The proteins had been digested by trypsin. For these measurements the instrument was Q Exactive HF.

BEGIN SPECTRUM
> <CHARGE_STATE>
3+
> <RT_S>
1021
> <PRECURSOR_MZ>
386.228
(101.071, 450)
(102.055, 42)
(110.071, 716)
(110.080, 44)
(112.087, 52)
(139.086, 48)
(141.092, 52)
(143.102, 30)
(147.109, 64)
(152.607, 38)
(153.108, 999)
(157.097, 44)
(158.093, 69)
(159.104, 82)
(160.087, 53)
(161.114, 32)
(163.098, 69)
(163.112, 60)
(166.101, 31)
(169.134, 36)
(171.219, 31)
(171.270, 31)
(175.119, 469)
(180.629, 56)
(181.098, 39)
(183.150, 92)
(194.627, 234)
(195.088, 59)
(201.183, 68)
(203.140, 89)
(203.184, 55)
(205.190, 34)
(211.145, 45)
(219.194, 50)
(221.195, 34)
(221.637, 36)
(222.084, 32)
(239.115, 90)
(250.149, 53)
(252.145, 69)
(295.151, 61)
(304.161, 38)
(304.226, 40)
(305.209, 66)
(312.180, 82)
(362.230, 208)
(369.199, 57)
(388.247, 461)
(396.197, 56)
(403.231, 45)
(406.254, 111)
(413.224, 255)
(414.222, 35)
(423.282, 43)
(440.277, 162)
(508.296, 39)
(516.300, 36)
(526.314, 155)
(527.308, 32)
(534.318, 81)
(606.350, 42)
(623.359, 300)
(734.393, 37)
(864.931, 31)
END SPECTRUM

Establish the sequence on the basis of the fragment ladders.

Precursor at m/z 386.228 and 3+, hence neutral mass 1155.662 Da.

y ladder (C-terminus first), start = water + proton (19.018):
y1 175.119: +156.101 = R
y2 312.180: +137.061 = H
y3 413.224: +101.044 = T
y4 526.314: +113.090 = L/I
y5 623.359: +97.045 = P
MH+ exceeds the last y ion by 533.31, corresponding to possibly Q + T, after taking off the terminal +304.21 (order not shown)

b ladder (N-terminus first), start = proton (1.007):
b1 406.254: +405.247 = T with the terminal +304.21
b2 534.318: +128.064 = Q

Match: [iTRAQ8plex]-TQPLTHR, calculated mass 1155.667 Da. These steps cannot tell L from I.

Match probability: 0.99
Fragment annotation: 175.119: y1; 312.180: y2; 413.224: y3; 526.314: y4; 623.359: y5; 406.254: b1; 534.318: b2; 158.093: y1-NH3; 295.151: y2-NH3; 396.197: y3-NH3; 508.296: y4-H2O; 734.393: y6-NH3; 516.300: b2-H2O; 101.071: immonium Q; 110.071: immonium H; 112.087: immonium R-NH3; 305.209: cleaved tag